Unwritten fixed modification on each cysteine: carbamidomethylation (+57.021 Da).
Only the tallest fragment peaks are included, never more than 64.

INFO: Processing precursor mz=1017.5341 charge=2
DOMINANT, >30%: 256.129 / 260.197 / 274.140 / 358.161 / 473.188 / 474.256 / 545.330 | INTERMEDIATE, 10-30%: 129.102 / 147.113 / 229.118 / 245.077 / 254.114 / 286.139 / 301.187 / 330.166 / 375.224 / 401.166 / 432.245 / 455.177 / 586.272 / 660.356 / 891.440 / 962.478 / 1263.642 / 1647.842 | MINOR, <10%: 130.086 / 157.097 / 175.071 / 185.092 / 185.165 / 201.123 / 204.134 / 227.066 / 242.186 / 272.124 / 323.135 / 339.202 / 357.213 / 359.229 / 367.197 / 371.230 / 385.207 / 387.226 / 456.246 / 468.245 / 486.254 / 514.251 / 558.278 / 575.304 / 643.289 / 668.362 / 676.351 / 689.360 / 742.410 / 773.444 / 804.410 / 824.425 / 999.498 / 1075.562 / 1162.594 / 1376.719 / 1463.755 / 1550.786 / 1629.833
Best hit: SSVIPSSITSLASQTTPTEK [firm, 99%]
Formula: C86H148N22O34; Mass error: +0.4 ppm; Matched intensity: 50%; Bonds covered: 16 of 19; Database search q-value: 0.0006; Species: Spodoptera frugiperda; Order taken from the database: P17-E19
Explained peaks: b3-H2O = 256.13, b3 = 274.14, y4 = 474.26, y16 = 1647.84, y1 = 147.11, y1-H2O = 129.10, y9 = 962.48, y12 = 1263.64, y8 = 891.44, int(PSS-H2O) = 254.11, y11 = 1162.59, int(PSS) = 272.12, y4-H2O = 456.25, y6 = 676.35, y5 = 575.30, int(PS) = 185.09, y10 = 1075.56, y1-NH3 = 130.09, a4 = 359.23, int(SI) = 201.12, b2 = 175.07, int(PSSIT) = 486.25, y16-H2O = 1629.83, int(IPSS) = 385.21, b4 = 387.23, y5-NH3 = 558.28, y7 = 804.41, y16++ = 824.43, int(PS-CO) = 157.10, y14 = 1463.76, y15 = 1550.79, y13 = 1376.72

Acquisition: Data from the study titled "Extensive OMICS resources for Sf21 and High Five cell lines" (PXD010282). Species listed for the study: Spodoptera frugiperda and Trichoplusia ni. Sample conditions: strain: Sf21; material: cells; extract: tryptic peptides, high pH reversed-phase prefractionated; method: MaxQuant Andromeda peak list, HCD FTMS. Enzyme: trypsin. Peaks come from MaxQuant's processed lists, in which most multiply charged fragments are given as 1+.